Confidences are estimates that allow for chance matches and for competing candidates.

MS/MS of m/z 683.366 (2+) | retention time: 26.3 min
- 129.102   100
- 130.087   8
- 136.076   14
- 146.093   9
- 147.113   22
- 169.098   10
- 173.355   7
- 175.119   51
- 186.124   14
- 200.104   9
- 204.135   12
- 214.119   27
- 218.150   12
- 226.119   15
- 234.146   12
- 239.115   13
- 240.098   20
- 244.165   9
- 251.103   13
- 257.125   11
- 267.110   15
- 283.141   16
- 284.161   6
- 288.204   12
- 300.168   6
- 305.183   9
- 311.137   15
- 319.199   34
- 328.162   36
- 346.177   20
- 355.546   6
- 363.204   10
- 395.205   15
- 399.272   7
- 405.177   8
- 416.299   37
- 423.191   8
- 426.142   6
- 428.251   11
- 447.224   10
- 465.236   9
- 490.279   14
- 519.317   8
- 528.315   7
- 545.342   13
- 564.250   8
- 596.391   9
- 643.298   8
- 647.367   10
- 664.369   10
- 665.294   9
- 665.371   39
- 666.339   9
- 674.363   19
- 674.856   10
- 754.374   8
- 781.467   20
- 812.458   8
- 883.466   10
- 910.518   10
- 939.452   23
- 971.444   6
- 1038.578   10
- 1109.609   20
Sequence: QQAQEVHEKLR
How sure: 0.99
Runners-up: none found
Modifications: none
Molecular formula: C57H96N20O19
Calculated mass: 1364.7161 Da
Intensity explained: 38%
Backbone bonds with an ion: 8 of 10
From protein: Triosephosphate isomerase (TPI1, P60174)
Position in protein: 180-190
Order not fixed by the main ion series: V6-H7
Fragment annotation:
* 175.12 = y1+
* 239.12 = b2-H2O+
* 240.10 = b2-NH3+
* 257.13 = b2+
* 288.20 = y2+
* 300.17 = a3+
* 311.14 = b3-NH3+
* 328.16 = b3+
* 395.21 = internal HEK
* 399.27 = y3-NH3+
* 416.30 = y3+
* 528.32 = y4-NH3+
* 545.34 = y4+
* 665.37 = y5-NH3+
* 674.36 = prec-H2O++
* 674.86 = prec-NH3++
* 781.47 = y6+
* 910.52 = y7+
* 1038.58 = y8+
* 1109.61 = y9+

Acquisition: The sample was obtained from Homo sapiens. Fragmentation type: HCD.